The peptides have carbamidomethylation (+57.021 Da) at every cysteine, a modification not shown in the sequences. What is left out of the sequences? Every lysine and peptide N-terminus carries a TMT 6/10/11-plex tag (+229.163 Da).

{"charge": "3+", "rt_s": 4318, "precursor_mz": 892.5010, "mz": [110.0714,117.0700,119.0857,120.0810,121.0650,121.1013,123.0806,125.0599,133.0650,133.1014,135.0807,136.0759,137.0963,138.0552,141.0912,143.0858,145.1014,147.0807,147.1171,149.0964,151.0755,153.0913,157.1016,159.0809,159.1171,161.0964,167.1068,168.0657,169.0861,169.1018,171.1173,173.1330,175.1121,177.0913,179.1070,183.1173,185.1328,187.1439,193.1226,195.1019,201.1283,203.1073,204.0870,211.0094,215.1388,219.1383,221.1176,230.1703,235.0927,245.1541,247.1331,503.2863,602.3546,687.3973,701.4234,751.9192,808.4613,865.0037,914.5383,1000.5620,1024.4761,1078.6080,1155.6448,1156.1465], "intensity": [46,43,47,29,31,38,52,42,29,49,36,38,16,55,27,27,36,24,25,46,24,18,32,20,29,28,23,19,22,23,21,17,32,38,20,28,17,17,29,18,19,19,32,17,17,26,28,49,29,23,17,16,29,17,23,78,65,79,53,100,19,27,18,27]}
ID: CIVVEEGKEILVGDVGATITD (99%)
Theoretical neutral mass: 2674.4505 Da
Error: +11.5 ppm
Share of listed intensity explained: 29%
Bonds covered: 11 of 20
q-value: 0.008
Source protein: Destrin (Dstn, Q9R0P5)
Protein's organism: Mus musculus
Cleavage: one end was not made by the enzyme
Assignments:
235.09  y2
503.29  b2
602.35  b3
701.42  b4
687.40  b8^2+
751.92  b9^2+
808.46  b10^2+
865.00  b11^2+
914.54  b12^2+
1000.56  b14^2+
1078.61  b16^2+
1156.15  b18-17^2+
230.17  tag ion

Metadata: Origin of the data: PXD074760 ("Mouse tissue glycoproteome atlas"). The biological material was derived from Mus musculus. This study builds a tissue-resolved N-glycoproteome and proteome atlas of adult male and female C57BL/6N mice across 19 tissues to find sex-linked glycosylation differences. For each tissue, digests from five male and five female mice plus a pooled reference were TMT11plex-labelled, then analysed as HILIC-enriched glycopeptide and unenriched peptide fractions. Conditions of this sample: strain: C57BL/6N; material: small intestine; extract: glycopeptide enriched (ZIC-HILIC); sex: 5 male and 5 female mice plus pooled reference in one TMT set. For digestion, trypsin was used. Measured on Orbitrap Exploris 240 (HCD).